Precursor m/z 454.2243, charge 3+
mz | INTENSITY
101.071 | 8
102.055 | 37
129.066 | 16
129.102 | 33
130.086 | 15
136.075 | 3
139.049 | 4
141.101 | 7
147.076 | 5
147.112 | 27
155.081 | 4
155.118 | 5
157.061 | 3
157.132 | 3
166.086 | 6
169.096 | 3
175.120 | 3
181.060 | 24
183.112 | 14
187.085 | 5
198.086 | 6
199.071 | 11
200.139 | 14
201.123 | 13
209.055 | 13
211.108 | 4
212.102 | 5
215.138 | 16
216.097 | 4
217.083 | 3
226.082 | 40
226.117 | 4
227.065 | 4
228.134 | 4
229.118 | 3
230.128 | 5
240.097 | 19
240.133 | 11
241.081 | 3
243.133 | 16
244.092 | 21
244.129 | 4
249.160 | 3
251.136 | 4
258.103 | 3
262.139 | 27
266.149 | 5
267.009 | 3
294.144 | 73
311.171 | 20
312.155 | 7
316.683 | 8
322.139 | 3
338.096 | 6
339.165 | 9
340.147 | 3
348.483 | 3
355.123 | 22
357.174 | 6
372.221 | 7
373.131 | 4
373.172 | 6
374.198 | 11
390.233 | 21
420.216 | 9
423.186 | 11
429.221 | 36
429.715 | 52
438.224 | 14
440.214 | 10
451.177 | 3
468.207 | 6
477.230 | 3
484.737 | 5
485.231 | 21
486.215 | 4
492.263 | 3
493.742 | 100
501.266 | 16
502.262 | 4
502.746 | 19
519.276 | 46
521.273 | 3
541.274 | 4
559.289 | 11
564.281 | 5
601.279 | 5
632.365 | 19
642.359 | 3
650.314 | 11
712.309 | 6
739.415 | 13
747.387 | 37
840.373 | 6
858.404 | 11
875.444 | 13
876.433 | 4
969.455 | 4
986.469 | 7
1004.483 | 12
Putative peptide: ENIEQDIEKDK
ID confidence: 99%
Monoisotopic mass: 1359.6518 Da | Precursor error: -0.5 ppm | Backbone bonds with an ion: 9 of 10 | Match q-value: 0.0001 | Neutral mass: 1359.651 Da
Explained peaks: y8-H2O++ (493.742) | y7-NH3++ (429.715) | y4 (519.276) | b2-H2O (226.082) | y6 (747.387) | a1 (102.055) | y7-H2O++ (429.221) | y1-H2O (129.102) | y2 (262.139) | y1 (147.112) | internal-EQD-H2O (355.123) | b2 (244.092) | y3 (390.233) | internal-NIEQ (485.231) | y5 (632.365) | y8++ (502.746) | internal-IE (243.133) | y4-H2O (501.266) | internal-IE-CO (215.138) | y1-NH3 (130.086) | internal-NI-CO (200.139) | y7++ (438.224) | internal-DI-CO (201.123) | y7 (875.444) | y8 (1004.483) | y6++ (374.198) | y9++ (559.289) | b3-H2O (339.165) | imm(Q) (101.071) | y5++ (316.683) | y8-H2O (986.469) | y3-H2O (372.221) | b3 (357.174) | b4-H2O (468.207) | internal-EKD (373.172) | y4-H2O++ (251.136) | y2-H2O (244.129) | b2-NH3 (227.065) | a2 (216.097) | internal-NI (228.134) | internal-EQD (373.131) | b4 (486.215) | internal-DI (229.118) | b3-NH3 (340.147)

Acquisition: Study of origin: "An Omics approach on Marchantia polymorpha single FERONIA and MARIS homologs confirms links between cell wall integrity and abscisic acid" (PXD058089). Taxon: Marchantia polymorpha. Recorded for this sample: run type: fraction series; material: thallus with rhizoids; pooled conditions: Tak-1, Tak-2, Mpfer-1, Mpmri-1; extract: strong cation exchange fractionation; fraction: SCX fraction 5. For digestion, trypsin was used. Acquired on Q Exactive Plus with HCD.